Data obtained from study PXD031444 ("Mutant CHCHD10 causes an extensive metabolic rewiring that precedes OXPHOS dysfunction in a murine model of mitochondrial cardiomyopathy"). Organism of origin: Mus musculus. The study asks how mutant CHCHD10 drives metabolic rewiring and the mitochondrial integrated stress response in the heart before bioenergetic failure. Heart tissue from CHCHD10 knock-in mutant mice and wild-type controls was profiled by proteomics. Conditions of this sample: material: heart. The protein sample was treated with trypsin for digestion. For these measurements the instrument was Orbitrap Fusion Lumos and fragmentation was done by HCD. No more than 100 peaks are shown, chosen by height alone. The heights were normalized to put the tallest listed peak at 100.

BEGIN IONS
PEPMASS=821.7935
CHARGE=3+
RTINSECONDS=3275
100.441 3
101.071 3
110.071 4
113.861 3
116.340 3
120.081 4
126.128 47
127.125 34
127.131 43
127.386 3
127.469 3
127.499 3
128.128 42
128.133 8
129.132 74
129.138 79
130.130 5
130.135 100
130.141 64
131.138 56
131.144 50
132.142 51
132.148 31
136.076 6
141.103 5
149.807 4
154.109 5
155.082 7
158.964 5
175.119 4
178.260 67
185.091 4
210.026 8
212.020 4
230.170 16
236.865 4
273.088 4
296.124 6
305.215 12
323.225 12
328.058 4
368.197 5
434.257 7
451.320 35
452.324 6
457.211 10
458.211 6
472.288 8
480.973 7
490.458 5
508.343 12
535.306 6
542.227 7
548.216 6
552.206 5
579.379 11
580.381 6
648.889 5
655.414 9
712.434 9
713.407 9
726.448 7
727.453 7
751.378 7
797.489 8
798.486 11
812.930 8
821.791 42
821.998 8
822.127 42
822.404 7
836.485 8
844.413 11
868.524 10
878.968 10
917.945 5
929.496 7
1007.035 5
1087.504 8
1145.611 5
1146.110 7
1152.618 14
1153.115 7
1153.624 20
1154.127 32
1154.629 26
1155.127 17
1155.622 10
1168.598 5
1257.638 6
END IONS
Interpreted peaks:
ion	m/z
y1 +K[TMTpro]	451.320
y2 +Q	579.379
y4 +EQ	836.485
b1 +[TMTpro]-E	434.257
b2 +T	535.306
b4 +SE	751.378
b6++ +LK[TMTpro]	648.889
b7++ +E	713.407
b10++ +AME	878.968
b12++ +QQ	1007.035
precursor+++	821.791
Imm-Q	101.071
intact tag	305.215
reporter ion	126.128
reporter ion	127.125
reporter ion	127.131
reporter ion	128.128
reporter ion	128.133
reporter ion	129.132
reporter ion	129.138
reporter ion	130.130
reporter ion	130.135
reporter ion	130.141
reporter ion	131.138
reporter ion	131.144
reporter ion	132.142
reporter ion	132.148
y1 M+1	452.324
y2 M+1	580.381
precursor+++ M+1	822.127
Candidate sequences:
#1 [TMTpro]-ETSELK[TMTpro]EAMEQQK[TMTpro] | almost certain, 99%
Modifications: a TMTpro tag on the N-terminus, a TMTpro tag on K6 and a TMTpro tag on K13; Molecular formula: C87[13C]21H182N20[15N]6O35S; From protein: Ribosome-binding protein 1 (Rrbp1, Q99PL5); Species: Mus musculus; Observed mass: 2462.359 Da; Residues the ladder does not order: S3-E4, L5-K6, A8-M9